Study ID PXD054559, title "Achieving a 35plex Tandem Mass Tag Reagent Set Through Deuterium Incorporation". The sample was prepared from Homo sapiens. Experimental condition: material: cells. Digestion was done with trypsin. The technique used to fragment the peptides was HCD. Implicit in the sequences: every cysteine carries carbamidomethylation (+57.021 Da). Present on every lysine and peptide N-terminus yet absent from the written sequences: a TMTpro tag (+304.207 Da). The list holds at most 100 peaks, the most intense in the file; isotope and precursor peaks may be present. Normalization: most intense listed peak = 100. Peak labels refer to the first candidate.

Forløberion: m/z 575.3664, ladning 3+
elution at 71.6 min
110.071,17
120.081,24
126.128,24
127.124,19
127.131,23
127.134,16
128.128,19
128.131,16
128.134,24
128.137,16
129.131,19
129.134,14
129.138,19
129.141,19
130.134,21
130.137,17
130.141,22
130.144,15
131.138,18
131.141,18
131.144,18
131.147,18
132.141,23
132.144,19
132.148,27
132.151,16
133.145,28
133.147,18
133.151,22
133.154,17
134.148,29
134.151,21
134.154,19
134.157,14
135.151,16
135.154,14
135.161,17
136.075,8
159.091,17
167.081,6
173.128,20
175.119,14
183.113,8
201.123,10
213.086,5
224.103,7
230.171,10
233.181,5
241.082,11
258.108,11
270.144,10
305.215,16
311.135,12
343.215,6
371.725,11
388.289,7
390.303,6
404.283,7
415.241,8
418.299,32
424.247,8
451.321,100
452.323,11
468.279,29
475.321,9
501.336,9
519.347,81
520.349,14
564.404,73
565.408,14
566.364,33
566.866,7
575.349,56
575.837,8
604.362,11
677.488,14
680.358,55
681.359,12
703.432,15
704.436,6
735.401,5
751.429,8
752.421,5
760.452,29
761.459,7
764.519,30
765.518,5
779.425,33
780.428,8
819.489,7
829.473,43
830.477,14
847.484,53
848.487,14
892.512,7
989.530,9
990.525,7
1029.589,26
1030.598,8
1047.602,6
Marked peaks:
y1: 451.321
y2: 564.404
y3: 677.488
y4: 764.519
b1: 418.299
b2: 519.347
b4: 703.432
b5: 760.452
b6: 847.484
b8: 1047.602
b2-H2O: 501.336
b6-H2O: 829.473
b8-H2O: 1029.589
a1: 390.303
a6: 819.489
int. SI-CO: 173.128
int. SI-H2O: 183.113
int. SI: 201.123
intact tag: 305.215
tag reporter: 126.128
tag reporter: 127.124
tag reporter: 127.131
tag reporter: 127.134
tag reporter: 128.128
tag reporter: 128.131
tag reporter: 128.134
tag reporter: 128.137
tag reporter: 129.131
tag reporter: 129.134
tag reporter: 129.138
tag reporter: 129.141
tag reporter: 130.134
tag reporter: 130.137
tag reporter: 130.141
tag reporter: 130.144
tag reporter: 131.138
tag reporter: 131.141
tag reporter: 131.144
tag reporter: 131.147
tag reporter: 132.141
tag reporter: 132.144
tag reporter: 132.148
tag reporter: 132.151
tag reporter: 133.145
tag reporter: 133.147
tag reporter: 133.151
tag reporter: 133.154
tag reporter: 134.148
tag reporter: 134.151
tag reporter: 134.154
tag reporter: 134.157
tag reporter: 135.151
tag reporter: 135.154
tag reporter: 135.161
y1 isotope: 452.323
b2 isotope: 520.349
y2 isotope: 565.408
b4 isotope: 704.436
b5 isotope: 761.459
y4 isotope: 765.518
b6-H2O isotope: 830.477
b6 isotope: 848.487
b8-H2O isotope: 1030.598
Peptide call: LTPSGSISLIK (99%)
Mods: only the fixed ones | Monoisotopic mass: 1723.0741 Da | Precursor mass error: +1.9 ppm | Bond coverage: 9 of 10 | Protein match: Inositol hexakisphosphate and diphosphoinositol-pentakisphosphate kinase 2 (PPIP5K2, O43314) | Precursor neutral mass: 1723.077 Da | Order not fixed by the main ion series: P3-S4